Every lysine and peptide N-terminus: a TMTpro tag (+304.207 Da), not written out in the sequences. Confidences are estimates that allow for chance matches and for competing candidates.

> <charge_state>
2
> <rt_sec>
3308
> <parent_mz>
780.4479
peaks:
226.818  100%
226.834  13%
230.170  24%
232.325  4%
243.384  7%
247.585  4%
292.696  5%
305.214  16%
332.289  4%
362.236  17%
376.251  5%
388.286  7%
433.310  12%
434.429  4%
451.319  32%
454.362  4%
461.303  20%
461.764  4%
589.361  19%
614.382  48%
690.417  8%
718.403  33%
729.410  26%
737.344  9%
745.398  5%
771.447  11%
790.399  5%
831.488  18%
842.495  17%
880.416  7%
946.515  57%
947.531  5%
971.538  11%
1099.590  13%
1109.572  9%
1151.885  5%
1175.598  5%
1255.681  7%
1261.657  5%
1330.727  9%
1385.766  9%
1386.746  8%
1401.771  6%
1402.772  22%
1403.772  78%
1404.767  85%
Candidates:
- GVQEIDYK [99%]
Modified residues: only the fixed ones
Formula: C58[13C]14H116N12[15N]4O21
Calculated mass: 1558.8852 Da
Explained intensity: 44%
Cleavage: one end was not made by the enzyme
Matched peaks: 305.214 (tag ion) | 362.236 (b1) | 433.310 (a2) | 451.319 (y1) | 461.303 (b2) | 589.361 (b3) | 614.382 (y2) | 718.403 (b4) | 729.410 (y3) | 771.447 (precursor-H2O++) | 831.488 (b5) | 842.495 (y4) | 946.515 (b6) | 971.538 (y5) | 1099.590 (y6) | 1109.572 (b7)

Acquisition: The protein sample was treated with trypsin for digestion. Measured on Orbitrap Fusion Lumos.